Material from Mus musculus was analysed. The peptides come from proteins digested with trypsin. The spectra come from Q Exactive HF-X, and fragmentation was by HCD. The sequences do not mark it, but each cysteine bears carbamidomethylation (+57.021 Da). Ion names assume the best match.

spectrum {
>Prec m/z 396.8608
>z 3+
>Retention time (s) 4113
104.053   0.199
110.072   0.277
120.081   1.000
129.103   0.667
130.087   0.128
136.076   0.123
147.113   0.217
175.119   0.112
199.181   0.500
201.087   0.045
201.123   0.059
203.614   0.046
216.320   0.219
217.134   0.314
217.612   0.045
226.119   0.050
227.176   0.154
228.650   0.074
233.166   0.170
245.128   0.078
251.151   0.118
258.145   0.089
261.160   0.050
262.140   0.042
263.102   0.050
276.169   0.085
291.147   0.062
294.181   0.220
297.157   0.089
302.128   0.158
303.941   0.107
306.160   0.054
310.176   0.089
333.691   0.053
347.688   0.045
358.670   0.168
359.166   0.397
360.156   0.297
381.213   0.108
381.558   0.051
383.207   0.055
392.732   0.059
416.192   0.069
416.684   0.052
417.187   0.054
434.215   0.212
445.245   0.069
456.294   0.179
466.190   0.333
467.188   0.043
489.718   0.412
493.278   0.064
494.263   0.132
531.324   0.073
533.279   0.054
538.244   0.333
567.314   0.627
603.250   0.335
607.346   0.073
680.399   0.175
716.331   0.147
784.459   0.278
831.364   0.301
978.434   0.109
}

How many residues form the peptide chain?
The peptide has 9 residues.

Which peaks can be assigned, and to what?
y1: 175.12
y2: 306.16
y3: 466.19
y4: 603.25
y4^2: 302.13
y5: 716.33
y5^2: 358.67
y6: 831.36
y7: 978.43
y7^2: 489.72
y8^2: 538.24
y8^3: 359.17
internal PFD: 360.16
imm. M: 104.05
imm. H: 110.07
imm. F: 120.08

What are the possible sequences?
{"IPFDIHCMR": 0.99}